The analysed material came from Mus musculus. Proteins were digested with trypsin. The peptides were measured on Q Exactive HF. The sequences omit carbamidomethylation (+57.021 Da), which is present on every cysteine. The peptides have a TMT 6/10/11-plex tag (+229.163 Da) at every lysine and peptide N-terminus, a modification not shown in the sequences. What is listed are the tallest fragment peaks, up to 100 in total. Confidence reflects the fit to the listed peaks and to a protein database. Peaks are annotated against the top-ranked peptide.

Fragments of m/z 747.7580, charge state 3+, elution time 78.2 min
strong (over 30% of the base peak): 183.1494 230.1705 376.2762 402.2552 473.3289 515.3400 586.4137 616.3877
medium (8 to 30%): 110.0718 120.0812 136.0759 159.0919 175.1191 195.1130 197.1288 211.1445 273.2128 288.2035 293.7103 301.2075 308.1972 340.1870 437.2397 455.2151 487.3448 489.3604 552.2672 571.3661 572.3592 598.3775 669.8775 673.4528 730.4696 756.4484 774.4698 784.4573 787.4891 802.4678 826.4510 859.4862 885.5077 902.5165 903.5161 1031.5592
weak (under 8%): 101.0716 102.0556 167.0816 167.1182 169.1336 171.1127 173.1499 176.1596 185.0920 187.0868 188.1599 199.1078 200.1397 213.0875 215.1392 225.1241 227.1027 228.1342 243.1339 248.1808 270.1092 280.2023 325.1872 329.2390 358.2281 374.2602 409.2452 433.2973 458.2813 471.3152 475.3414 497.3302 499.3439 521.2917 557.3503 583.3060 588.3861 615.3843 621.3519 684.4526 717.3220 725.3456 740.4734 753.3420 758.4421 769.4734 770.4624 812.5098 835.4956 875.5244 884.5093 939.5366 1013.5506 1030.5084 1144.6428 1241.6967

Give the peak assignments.
y1 376.2762
y2 489.3604
y3 586.4137
y3^2+ 293.7103
y4 673.4528
y5 730.4696
y6 787.4891
y7 902.5165
y8 1031.5592
y9 1144.6428
y10 1241.6967
y10^2+ 621.3519
y11^2+ 669.8775
b1 301.2075
b2 402.2552
b3 515.3400
b4 616.3877
b5 802.4678
b6 903.5161
y6-18 769.4734
y6-17 770.4624
y7-18 884.5093
y8-18 1013.5506
b3-18 497.3302
b4-18 598.3775
b5-18 784.4573
b6-18 885.5077
a1 273.2128
a2 374.2602
a3 487.3448
a5 774.4698
a6 875.5244
SP-18 internal 167.0816
PP-28 internal 167.1182
TP-28 internal 171.1127
PL-28 internal 183.1494
SP internal 185.0920
PP internal 195.1130
TL-18 internal 197.1288
TP internal 199.1078
PL internal 211.1445
TL internal 215.1392
LE-18 internal 225.1241
LE internal 243.1339
PPL internal 308.1972
PLE internal 340.1870
TPPL internal 409.2452
PPLE internal 437.2397
PLED internal 455.2151
PPLED internal 552.2672
Imm-E 102.0556
Imm-W 159.0919
intact tag 230.1705

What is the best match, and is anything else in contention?
ATLTWTPPLEDGGSPIK (confidence 99%)

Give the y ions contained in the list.
y1, y2, y3, y4, y5, y6, y7, y8, y9, y10 and y11.

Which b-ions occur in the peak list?
b1, b2, b3, b4, b5 and b6.

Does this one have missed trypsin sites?
None were missed.

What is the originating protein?
Titin (Ttn, A2ASS6), residues 22278 to 22294.